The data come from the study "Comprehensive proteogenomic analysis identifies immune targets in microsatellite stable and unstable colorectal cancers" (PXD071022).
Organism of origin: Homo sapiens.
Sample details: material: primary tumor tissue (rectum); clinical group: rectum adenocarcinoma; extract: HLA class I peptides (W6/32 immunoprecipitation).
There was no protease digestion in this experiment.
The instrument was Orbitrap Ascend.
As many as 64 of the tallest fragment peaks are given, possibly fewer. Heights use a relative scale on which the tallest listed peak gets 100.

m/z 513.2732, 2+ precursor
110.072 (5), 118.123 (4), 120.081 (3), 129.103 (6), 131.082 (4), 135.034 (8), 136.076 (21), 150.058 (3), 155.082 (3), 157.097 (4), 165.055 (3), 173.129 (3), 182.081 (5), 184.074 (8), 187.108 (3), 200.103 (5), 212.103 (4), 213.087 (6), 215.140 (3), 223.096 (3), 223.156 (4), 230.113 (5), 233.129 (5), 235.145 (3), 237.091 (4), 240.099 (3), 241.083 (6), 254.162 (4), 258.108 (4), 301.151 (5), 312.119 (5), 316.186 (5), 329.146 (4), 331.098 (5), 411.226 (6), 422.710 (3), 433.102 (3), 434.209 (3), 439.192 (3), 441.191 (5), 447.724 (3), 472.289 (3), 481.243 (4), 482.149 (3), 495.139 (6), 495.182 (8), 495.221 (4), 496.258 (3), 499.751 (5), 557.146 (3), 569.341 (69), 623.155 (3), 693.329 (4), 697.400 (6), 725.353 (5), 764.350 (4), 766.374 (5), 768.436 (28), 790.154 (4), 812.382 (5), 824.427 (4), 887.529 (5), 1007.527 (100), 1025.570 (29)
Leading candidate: QEAQPRPSL (0.99)
Modifications: none
Monoisotopic mass: 1024.5302 Da
Matched intensity: 31%
Bond coverage: 6 of 8
Protein match: Ras-related protein Rab-44 (RAB44, Q7Z6P3)
Organism: Homo sapiens
Stretches of unproven order: Q1-E2, P7-S8
Fragment matches: 230.113 (a2), 240.099 (b2-18), 241.083 (b2-17), 258.108 (b2), 301.151 (a3), 312.119 (b3-17), 316.186 (y3), 329.146 (b3), 439.192 (b4-18), 447.724 (b8(2+)), 472.289 (y4), 569.341 (y5), 693.329 (b6-17), 697.400 (y6), 768.436 (y7)